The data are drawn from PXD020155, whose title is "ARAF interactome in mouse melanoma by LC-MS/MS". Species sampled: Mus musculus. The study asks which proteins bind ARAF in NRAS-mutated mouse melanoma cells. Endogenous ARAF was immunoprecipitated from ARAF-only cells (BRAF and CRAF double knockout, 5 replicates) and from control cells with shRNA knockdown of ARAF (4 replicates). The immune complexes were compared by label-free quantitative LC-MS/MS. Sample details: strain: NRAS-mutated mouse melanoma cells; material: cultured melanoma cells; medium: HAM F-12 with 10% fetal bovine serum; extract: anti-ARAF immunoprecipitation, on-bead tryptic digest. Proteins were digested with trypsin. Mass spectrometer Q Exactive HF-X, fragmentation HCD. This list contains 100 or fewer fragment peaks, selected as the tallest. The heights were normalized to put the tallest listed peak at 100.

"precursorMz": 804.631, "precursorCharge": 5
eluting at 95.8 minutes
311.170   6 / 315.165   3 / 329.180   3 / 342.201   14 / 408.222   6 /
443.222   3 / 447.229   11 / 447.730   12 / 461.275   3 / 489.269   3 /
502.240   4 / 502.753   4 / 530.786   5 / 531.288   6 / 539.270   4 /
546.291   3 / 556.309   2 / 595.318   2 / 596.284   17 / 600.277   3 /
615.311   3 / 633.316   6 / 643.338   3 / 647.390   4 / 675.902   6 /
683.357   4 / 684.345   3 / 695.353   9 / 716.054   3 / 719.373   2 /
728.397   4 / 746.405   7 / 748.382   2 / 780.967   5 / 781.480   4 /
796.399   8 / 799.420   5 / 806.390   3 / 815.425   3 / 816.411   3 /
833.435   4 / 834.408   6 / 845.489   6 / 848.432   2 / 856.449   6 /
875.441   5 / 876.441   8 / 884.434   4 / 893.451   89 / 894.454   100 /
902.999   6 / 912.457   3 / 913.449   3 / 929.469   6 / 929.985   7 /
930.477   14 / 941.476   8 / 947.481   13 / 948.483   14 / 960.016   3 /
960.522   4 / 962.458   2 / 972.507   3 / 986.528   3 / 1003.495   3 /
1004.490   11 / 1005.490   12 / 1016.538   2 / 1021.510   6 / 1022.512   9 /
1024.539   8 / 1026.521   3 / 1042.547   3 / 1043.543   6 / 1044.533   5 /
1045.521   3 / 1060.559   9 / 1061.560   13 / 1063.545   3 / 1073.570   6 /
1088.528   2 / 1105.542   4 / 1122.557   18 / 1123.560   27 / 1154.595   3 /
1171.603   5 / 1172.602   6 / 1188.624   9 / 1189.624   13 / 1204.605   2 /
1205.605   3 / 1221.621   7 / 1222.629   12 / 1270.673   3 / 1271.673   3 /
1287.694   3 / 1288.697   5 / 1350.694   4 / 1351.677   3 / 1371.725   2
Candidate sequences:
1) GQRVVISNGRIIGPLEDNELFNQDDFHLLENIILK - 90%
Molecular formula: C179H288N50O55 | Intensity explained: 10% | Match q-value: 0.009 | Protein match: UDP-glucose:glycoprotein glucosyltransferase 1 (Uggt1, Q6P5E4) | Location: 889-923 | Measured neutral mass: 4018.119 Da
Fragment matches:
- y13++, 799.420
- y14++, 856.449
- y15++, 929.985
- y16++, 986.528
- b12++, 647.390
- b13++, 675.902
- b15++, 780.967
- b16++, 845.489
- b17++, 902.999
- b18++, 960.016
- b19++, 1024.539
- b19+++, 683.357
- b21++, 1154.595
- y17-NH3++, 1042.547
- b18++ isotope, 960.522
Likely interfering peptide: LLDFGSLSNLQVTQPTVGMNFK/3 at m/z 803.75, with b3 342.201, y3 408.222, b4 489.269, b5 546.291, y5 596.284, b6 633.316, y6 695.353, b7 746.405, y7 796.399, b8 833.435, y8 893.451, b9 947.481, y9 1021.510, b10 1060.559, y10 1122.557, b11 1188.624, y11 1221.621, b12 1287.694